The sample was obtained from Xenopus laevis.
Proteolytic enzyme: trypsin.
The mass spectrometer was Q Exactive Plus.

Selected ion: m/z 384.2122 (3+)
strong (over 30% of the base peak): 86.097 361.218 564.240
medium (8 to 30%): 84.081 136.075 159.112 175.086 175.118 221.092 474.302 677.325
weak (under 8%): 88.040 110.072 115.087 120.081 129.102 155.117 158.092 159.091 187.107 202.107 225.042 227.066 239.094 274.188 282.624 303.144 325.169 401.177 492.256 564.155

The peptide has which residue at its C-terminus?
Arginine, i.e. R.

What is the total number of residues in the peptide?
9 residues.

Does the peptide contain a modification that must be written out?
No modification to report.

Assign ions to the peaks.
86.097: L/I immonium
88.040: D immonium
136.075: Y immonium
158.092: y(1)-NH3
159.112: int(SV-CO)
175.118: y(1)
187.107: int(SV)
274.188: y(2)
282.624: b(4)^2
303.144: b(2)-NH3
361.218: y(3)
401.177: int(RED)
474.302: y(4)
564.240: b(4)
677.325: b(5)

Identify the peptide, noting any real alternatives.
- YREDIISVR | almost certain, 99%

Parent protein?
Rab GTPase-binding effector protein 1 (rabep1.L, A0A8J0UEB8), residues 675 to 683 (other genes whose proteins hold it: 1).

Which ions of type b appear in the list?
b4 and b5.